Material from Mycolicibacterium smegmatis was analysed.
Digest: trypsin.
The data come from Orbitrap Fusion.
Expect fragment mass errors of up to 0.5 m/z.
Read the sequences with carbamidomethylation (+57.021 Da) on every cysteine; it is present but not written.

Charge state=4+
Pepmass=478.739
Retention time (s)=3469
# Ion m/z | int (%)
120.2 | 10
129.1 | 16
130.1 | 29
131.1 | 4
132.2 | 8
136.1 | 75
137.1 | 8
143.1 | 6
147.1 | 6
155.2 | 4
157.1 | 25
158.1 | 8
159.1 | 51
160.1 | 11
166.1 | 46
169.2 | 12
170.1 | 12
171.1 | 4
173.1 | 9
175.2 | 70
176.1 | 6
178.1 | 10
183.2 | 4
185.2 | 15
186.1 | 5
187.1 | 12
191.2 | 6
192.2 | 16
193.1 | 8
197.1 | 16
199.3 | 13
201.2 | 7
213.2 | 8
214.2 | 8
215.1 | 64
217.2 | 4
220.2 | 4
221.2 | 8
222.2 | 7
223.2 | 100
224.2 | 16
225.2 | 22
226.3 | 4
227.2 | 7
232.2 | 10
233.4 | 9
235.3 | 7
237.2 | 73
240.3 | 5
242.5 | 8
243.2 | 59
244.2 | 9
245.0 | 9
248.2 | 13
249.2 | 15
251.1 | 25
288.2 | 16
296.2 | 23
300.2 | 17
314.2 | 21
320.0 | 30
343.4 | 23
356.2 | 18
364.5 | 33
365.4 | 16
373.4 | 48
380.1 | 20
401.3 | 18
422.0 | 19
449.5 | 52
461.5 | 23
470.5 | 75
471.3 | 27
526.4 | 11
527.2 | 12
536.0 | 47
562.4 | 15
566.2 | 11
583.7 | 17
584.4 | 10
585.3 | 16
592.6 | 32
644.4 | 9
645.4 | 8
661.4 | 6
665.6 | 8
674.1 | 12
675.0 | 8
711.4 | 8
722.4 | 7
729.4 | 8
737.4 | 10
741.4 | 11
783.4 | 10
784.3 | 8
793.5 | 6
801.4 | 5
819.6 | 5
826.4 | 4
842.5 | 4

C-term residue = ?
R, that is, arginine.

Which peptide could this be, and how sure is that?
SYEWYLLPDEERRR, very high, 99%

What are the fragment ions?
136.1 is Imm-Y; 159.1 is Imm-W; 166.1 is y2++; 175.2 is y1; 223.2 is a2; 251.1 is b2; 320.0 is y7+++; 373.4 is y5++; 380.1 is b3; 449.5 is y10+++; 536.0 is y8++; 566.2 is b4; 584.4 is b9++; 592.6 is y9++; 674.1 is y10++; 711.4 is b5-H2O; 729.4 is b5

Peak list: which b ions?
b2, b3, b4, b5 and b9.